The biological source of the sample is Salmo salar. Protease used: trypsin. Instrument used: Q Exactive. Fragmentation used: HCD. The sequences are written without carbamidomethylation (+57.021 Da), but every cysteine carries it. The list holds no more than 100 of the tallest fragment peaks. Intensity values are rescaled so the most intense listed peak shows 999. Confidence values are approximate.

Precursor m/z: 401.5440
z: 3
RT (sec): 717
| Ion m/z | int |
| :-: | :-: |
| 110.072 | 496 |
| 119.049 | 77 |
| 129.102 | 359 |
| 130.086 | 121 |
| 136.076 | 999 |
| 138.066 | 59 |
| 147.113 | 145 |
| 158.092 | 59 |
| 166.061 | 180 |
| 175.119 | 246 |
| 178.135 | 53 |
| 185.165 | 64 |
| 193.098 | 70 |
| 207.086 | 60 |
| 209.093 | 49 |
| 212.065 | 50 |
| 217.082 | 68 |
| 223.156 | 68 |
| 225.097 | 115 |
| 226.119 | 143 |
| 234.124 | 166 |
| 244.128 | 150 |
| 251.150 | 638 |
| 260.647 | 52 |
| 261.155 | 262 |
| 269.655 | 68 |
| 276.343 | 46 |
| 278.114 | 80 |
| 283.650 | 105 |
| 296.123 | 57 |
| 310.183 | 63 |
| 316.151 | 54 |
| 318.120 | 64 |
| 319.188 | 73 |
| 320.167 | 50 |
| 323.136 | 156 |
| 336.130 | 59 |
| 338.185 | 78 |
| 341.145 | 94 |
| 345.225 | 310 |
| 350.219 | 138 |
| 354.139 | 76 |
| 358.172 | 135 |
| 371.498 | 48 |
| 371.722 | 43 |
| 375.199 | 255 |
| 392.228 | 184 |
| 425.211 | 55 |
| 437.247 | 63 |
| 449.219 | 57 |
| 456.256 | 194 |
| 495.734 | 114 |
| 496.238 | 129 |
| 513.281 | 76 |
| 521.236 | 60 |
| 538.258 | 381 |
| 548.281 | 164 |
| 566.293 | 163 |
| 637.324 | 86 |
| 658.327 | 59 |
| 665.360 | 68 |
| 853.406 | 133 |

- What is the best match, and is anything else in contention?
  VLHSEVYNNK 0.99

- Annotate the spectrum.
  * 110.072 = Imm-H
* 129.102 = y(1)-H2O
* 130.086 = y(1)-NH3
* 136.076 = Imm-Y
* 147.113 = y(1)
* 185.165 = a(2)
* 207.086 = internal-HS-H2O
* 217.082 = internal-SE
* 223.156 = internal-LH-CO
* 225.097 = internal-HS
* 244.128 = y(2)-NH3
* 251.150 = internal-LH
* 261.155 = y(2)
* 278.114 = internal-YN
* 283.650 = b(5)++
* 316.151 = internal-SEV
* 336.130 = internal-HSE-H2O
* 350.219 = b(3)
* 354.139 = internal-HSE
* 358.172 = y(3)-NH3
* 375.199 = y(3)
* 437.247 = b(4)
* 495.734 = y(8)++
* 496.238 = y(8)++ M+1
* 521.236 = y(4)-NH3
* 538.258 = y(4)
* 548.281 = b(5)-H2O
* 566.293 = b(5)
* 637.324 = y(5)
* 665.360 = b(6)
* 853.406 = y(7)

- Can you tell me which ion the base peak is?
  Peak at m/z 136.076, assigned Imm-Y: the immonium ion of tyrosine.

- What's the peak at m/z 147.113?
  The identity of the m/z 147.113 peak is y(1): the last residue (K), charge 1+.

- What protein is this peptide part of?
  Complement factor H (LOC106595673, A0ABM3CBC1), residues 532 to 541.

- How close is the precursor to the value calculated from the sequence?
  The theoretical value, m/z 401.5437, yields a relative error of +0.9 ppm.